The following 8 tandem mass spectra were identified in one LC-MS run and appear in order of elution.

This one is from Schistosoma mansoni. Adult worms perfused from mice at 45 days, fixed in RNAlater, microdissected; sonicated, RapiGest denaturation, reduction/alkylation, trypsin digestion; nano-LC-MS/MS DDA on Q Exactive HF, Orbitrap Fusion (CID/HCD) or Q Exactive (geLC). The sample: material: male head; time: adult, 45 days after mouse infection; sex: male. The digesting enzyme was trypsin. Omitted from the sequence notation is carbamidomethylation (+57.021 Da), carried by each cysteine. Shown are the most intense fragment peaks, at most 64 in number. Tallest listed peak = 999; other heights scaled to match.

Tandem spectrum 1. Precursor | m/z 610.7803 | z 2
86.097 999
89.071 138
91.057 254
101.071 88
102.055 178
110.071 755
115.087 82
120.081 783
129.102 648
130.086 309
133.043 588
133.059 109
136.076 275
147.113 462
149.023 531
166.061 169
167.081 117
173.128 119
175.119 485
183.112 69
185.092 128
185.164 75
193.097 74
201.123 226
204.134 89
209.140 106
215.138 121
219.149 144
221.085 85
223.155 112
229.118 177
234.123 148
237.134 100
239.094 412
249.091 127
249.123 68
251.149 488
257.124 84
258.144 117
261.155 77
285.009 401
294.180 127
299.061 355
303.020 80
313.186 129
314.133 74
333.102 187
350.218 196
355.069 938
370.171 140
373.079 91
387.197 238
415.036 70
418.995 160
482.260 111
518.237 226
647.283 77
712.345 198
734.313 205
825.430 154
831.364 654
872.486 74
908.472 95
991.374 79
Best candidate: M(ox)TM(ox)LTESTFK
Chance of being right: 0.99
Lower-ranked matches: none found
Modified residues: oxidation on M1 and oxidation on M3 | Elemental formula: C51H85N11O19S2 | Backbone bonds with an ion: 6 of 9 | Taxon: Schistosoma mansoni
Assigned peaks:
  86.097 Imm-L/I
  102.055 Imm-E
  120.081 Imm-F
  129.102 y1-H2O
  130.086 y1-NH3
  147.113 y1
  185.092 b2-CH4SO
  249.091 b2
  294.180 y2
  482.260 y4
  712.345 y6
  825.430 y7
  908.472 y8-CH4SO
Probable co-eluting peptide: IDCPSEMPDR (2+), giving y1 175.119, b2 229.118, y3 387.197, y4 518.237, y5 647.283, y6 734.313, y7 831.364

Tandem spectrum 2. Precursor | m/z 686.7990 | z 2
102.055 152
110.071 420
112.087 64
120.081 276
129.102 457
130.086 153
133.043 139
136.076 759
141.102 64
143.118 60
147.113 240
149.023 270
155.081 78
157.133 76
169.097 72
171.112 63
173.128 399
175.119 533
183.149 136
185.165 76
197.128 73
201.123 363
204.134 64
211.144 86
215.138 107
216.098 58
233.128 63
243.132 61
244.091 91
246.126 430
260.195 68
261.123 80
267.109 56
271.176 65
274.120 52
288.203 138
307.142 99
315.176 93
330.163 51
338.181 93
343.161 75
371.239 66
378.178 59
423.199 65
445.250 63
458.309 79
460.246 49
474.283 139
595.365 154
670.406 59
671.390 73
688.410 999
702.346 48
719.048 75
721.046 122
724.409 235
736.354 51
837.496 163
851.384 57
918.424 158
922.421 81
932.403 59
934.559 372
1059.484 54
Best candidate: CINEVYTDACK
Chance of being right: 0.90
Lower-ranked matches: none found
Modified residues: only the fixed ones | Elemental formula: C56H89N15O21S2 | Backbone bonds with an ion: 4 of 10
Assigned peaks:
  102.055 Imm-E
  129.102 y1-H2O
  130.086 y1-NH3
  133.043 a1
  136.076 Imm-Y
  147.113 y1
  246.126 a2
  274.120 b2
  307.142 y2
  378.178 y3

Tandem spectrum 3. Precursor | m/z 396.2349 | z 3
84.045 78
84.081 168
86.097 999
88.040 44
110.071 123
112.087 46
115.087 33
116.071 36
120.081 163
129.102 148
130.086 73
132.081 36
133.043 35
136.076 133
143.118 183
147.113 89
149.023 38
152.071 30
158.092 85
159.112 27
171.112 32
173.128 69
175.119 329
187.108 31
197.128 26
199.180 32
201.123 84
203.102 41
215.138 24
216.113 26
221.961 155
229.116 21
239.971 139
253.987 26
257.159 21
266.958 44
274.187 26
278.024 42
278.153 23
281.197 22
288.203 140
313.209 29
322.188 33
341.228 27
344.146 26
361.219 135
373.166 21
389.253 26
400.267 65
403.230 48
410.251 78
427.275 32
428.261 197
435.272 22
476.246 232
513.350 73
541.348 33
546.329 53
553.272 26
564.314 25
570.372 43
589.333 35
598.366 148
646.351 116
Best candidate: RALSIGIDSVR
Chance of being right: 0.99
Lower-ranked matches: none found
Modified residues: none | Elemental formula: C50H91N17O16 | Backbone bonds with an ion: 8 of 10
Assigned peaks:
  86.097 Imm-L/I
  88.040 Imm-D
  112.087 Imm-R-NH3
  143.118 int(IG-CO)
  158.092 y1-NH3
  159.112 int(SV-CO)
  171.112 int(IG)
  173.128 int(LS-CO)
  175.119 y1
  187.108 int(SV)
  201.123 int(LS)
  229.116 int(ID)
  257.159 y2-NH3
  274.187 y2
  341.228 b3
  361.219 y3
  400.267 a4
  410.251 b4-H2O
  428.261 b4
  476.246 y4
  513.350 a5
  541.348 b5
  570.372 a6
  589.333 y5
  598.366 b6
  646.351 y6

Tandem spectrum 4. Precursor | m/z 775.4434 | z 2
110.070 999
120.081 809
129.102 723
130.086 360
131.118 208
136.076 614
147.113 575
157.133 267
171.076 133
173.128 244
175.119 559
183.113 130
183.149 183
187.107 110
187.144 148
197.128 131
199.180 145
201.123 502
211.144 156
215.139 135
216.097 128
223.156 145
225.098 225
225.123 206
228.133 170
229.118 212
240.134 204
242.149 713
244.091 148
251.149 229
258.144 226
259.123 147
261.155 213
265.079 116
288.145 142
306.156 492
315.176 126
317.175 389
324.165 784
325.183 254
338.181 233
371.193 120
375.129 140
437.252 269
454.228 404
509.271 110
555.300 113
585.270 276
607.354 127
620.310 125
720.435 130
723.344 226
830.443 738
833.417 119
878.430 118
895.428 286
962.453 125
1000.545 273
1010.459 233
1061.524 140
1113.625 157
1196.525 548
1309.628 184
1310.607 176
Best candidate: VSHLLGIPLNEMVK
Chance of being right: 0.99
Lower-ranked matches: none found
Modified residues: none | Elemental formula: C70H120N18O19S | Backbone bonds with an ion: 8 of 13
Assigned peaks:
  110.070 Imm-H
  129.102 y1-H2O
  130.086 y1-NH3
  147.113 y1
  187.107 b2
  306.156 b3-H2O
  324.165 b3
  325.183 int(PLN)
  338.181 int(SHL)
  375.129 int(NEM)
  437.252 b4
  454.228 int(PLNE)
  585.270 int(PLNEM)
  607.354 b6
  620.310 y5
  720.435 b7
  830.443 y7
  1000.545 y9
  1113.625 y10

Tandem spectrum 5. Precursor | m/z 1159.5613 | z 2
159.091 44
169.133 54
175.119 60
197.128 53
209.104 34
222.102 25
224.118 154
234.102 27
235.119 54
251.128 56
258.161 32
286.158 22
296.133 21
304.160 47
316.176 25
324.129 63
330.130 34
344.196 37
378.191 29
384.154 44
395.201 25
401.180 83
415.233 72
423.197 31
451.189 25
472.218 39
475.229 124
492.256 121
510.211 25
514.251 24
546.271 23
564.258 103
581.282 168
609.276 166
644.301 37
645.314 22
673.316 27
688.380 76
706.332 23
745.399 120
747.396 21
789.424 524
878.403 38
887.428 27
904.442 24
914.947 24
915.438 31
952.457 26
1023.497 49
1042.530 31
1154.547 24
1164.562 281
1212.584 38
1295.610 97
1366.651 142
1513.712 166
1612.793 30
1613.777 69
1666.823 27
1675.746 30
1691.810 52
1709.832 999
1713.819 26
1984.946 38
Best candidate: WVDAHPVFAMPYDTPVPGYR
Chance of being right: 0.99
Lower-ranked matches: none found
Modified residues: none | Elemental formula: C110H152N26O28S | Backbone bonds with an ion: 15 of 19 | Taxon: Schistosoma mansoni
Assigned peaks:
  159.091 Imm-W
  169.133 int(PV-CO)
  175.119 y1
  197.128 int(PV)
  209.104 int(AH)
  235.119 int(HP)
  258.161 a2
  286.158 b2
  324.129 int(DAH)
  344.196 int(PVF)
  395.201 y3
  401.180 b3
  415.233 int(PVFA)
  423.197 int(VDAH)
  472.218 b4
  475.229 y4-NH3
  492.256 y4
  546.271 int(PVFAM)
  581.282 a5
  609.276 b5
  673.316 int(PYDTPV)
  688.380 y6
  706.332 b6
  789.424 y7
  887.428 y8-NH3
  904.442 y8
  914.947 y16-H2O++
  915.438 y16-NH3++
  952.457 b8
  1023.497 b9
  1154.547 b10
  1164.562 y10
  1295.610 y11
  1366.651 y12
  1513.712 y13
  1612.793 y14
  1691.810 y15-H2O
  1709.832 y15

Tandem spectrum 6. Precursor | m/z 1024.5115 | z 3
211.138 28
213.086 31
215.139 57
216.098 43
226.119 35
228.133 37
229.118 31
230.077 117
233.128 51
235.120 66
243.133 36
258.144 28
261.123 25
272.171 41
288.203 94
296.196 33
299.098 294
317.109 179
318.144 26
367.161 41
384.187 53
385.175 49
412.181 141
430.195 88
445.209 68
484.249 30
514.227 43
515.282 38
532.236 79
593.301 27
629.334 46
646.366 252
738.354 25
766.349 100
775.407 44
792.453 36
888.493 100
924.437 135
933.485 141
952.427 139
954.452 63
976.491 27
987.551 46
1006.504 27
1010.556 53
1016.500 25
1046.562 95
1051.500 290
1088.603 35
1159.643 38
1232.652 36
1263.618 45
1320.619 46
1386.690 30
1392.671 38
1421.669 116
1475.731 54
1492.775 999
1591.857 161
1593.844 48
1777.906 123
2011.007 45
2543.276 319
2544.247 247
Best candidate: DNSLVPPYSSPHWVPYGSTVIEPQFVR
Chance of being right: 0.99
Lower-ranked matches: none found
Modified residues: none | Elemental formula: C143H207N35O41 | Backbone bonds with an ion: 14 of 26 | Taxon: Schistosoma mansoni
Assigned peaks:
  215.139 int(IE-CO)
  226.119 int(PQ)
  230.077 b2
  233.128 int(PY-CO)
  235.120 int(PH)
  243.133 int(IE)
  261.123 int(PY)
  299.098 b3-H2O
  317.109 b3
  318.144 int(PYG)
  412.181 b4-H2O
  430.195 b4
  445.209 int(PPYS)
  532.236 int(PPYSS)
  629.334 y5-NH3
  646.366 y5
  775.407 y6
  888.493 y7
  987.551 y8
  1006.504 y17++
  1088.603 y9
  1232.652 y11
  1263.618 y22-NH3++
  1475.731 y13-NH3
  1492.775 y13
  1591.857 y14
  1777.906 y15
  2543.276 y22

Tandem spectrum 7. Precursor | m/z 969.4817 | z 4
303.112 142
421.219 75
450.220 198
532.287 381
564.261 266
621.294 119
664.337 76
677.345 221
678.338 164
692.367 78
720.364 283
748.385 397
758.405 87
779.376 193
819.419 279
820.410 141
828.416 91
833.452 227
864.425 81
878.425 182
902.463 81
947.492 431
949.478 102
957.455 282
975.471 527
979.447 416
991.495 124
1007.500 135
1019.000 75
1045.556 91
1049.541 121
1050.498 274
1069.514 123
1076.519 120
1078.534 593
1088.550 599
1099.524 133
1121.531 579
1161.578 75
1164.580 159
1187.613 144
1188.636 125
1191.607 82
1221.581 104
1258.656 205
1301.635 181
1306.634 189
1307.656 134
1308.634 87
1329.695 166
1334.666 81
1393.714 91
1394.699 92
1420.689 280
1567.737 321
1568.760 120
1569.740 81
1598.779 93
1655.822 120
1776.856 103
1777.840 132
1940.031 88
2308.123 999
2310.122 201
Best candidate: ADLPSHVLNMLDNFPPSLHPMSQLVAACAALNSESK
Chance of being right: 0.99
Lower-ranked matches: none found
Modified residues: only the fixed ones | Elemental formula: C168H268N46O53S3 | Backbone bonds with an ion: 19 of 35 | Taxon: Schistosoma mansoni
Assigned peaks:
  303.112 int(AAC)
  421.219 int(PSHV)
  450.220 y4
  532.287 int(PPSLH)
  564.261 y5
  621.294 b6
  677.345 y6
  692.367 a7
  720.364 b7
  748.385 y7
  819.419 y8
  833.452 b8
  947.492 b9
  957.455 y18++
  979.447 y9
  1050.498 y10
  1078.534 b10
  1121.531 y11
  1191.607 b11
  1306.634 b12
  1420.689 b13
  1567.737 b14
  1569.740 y29-NH3++
  1776.856 y17
  2308.123 y22
  2310.122 b21-NH3

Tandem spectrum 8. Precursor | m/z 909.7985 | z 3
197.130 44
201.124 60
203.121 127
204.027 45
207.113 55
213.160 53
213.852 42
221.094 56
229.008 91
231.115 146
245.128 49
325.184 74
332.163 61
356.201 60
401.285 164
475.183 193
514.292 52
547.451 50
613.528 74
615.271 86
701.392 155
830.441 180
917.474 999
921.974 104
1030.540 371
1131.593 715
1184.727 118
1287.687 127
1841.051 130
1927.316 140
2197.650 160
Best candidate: VM(ox)TPFDDLVTAFSGVTLSEANDLLR
Chance of being right: 0.85
Lower-ranked matches: VMTP(ox)FDDLVTAFSGVTLSEANDLLR (0.05)
The peaks do not settle the modification site.
Modified residues: oxidation on M2 | Elemental formula: C120H191N29O41S | Backbone bonds with an ion: 7 of 24 | Taxon: Schistosoma mansoni
Assigned peaks (first sequence):
  201.124 int(VT)
  213.160 int(LV)
  245.128 int(PF)
  401.285 y3
  475.183 int(PFDD)
  701.392 y6
  830.441 y7
  917.474 y8
  1030.540 y9
  1131.593 y10
  1287.687 y12